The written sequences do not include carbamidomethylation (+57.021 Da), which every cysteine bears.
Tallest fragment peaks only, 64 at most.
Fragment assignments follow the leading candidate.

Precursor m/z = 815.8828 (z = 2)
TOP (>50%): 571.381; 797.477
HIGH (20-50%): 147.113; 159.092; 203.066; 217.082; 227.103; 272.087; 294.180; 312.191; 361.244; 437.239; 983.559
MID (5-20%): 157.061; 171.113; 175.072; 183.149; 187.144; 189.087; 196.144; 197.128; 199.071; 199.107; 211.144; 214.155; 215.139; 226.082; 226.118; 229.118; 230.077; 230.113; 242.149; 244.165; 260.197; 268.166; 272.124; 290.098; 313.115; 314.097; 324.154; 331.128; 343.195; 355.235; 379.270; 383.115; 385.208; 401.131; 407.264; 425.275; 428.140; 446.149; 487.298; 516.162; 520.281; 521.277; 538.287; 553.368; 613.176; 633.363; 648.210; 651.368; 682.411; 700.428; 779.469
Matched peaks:
571.38 y5
797.48 y7
361.24 y3
312.19 int(PIT)
294.18 int(PIT-H2O)
203.07 b2
227.10 int(PE)
217.08 int(SE)
983.56 y8
159.09 imm. W
147.11 y1
437.24 int(PEPI)
272.09 b3-H2O
324.15 int(PEP)
183.15 int(PI-CO)
211.14 int(PI)
187.14 int(IT-CO)
189.09 int(SE-CO)
199.07 int(SE-H2O)
425.28 int(PITI)
401.13 b4-H2O
175.07 a2
290.10 b3
446.15 int(DSEN)
651.37 int(PEPITI)
197.13 int(IT-H2O)
779.47 y7-H2O
538.29 int(PEPIT)
682.41 y6-H2O
648.21 b6
199.11 int(PE-CO)
215.14 int(IT)
230.08 int(ND)
260.20 y2
700.43 y6
553.37 y5-H2O
Peptide call: SDSENDWPEPITIK
Estimated confidence: 99%
Chemical formula: C71H107N17O27
Share of listed intensity explained: 76%
Bond coverage: 9 of 13
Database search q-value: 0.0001
Stretches of unproven order: S1-D2, E4-D6, P10-I11

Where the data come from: This one is from Madurella mycetomatis. Experimental condition: strain: MM55; material: mycelia; treatment: iron limitation; time: 7 days; medium: iron-deplete yeast nitrogen base with glucose and glutamine, pH 6.5; extract: SDS lysate, FASP tryptic digest. The proteins were cleaved with trypsin. The spectra come from Q Exactive, and fragmentation was by HCD.